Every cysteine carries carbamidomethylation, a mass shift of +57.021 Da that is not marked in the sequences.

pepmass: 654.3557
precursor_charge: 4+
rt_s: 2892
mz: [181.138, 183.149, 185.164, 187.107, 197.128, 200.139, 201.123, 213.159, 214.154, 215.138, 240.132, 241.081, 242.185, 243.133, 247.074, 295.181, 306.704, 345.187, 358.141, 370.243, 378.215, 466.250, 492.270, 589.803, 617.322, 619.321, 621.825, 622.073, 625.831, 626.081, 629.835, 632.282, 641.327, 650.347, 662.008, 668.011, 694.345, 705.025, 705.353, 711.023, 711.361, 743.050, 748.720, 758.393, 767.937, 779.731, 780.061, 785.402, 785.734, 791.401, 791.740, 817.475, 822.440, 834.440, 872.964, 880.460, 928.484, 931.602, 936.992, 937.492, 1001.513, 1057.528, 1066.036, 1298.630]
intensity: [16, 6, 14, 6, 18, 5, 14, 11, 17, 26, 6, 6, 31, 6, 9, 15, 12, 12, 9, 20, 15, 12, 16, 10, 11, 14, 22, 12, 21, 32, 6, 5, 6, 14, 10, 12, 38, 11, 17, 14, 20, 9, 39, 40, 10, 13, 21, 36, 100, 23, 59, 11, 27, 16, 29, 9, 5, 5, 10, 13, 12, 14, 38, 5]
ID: LKQIEEQTKKAQQELEEQTRR as its M+1 isotope
Est. probability: 90%
PTMs: none
Elemental formula: C109H189N35O39
Theoretical neutral mass: 2612.3882 Da
Matched intensity: 47%
Bonds covered: 12 of 20
Measured neutral mass: 2613.394 Da (M+1 peak)
Residues the ladder does not order: A11-E14, L15-E16, E17-R21
Fragment annotation: 242.185 = b2; 345.187 = y5²⁺; 370.243 = b3; 466.250 = y7²⁺; 625.831 = y20⁴⁺; 626.081 = y20⁴⁺ M+1; 668.011 = y16³⁺; 694.345 = y11²⁺; 711.023 = y17³⁺; 711.361 = y17³⁺ M+1; 748.720 = y18³⁺; 758.393 = y12²⁺; 791.401 = y19³⁺; 791.740 = y19³⁺ M+1; 822.440 = y13²⁺; 872.964 = y14²⁺; 928.484 = y15-NH3²⁺; 936.992 = y15²⁺; 937.492 = y15²⁺ M+1; 1001.513 = y16²⁺; 1057.528 = y17-NH3²⁺; 1066.036 = y17²⁺; 1298.630 = y10-H2O

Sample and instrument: Sample from Homo sapiens. Recorded for this sample: strain: MDA-MB-231; material: conditioned medium (secretome); method: SILAC, Q Exactive. The protease here was trypsin. Fragmentation by HCD.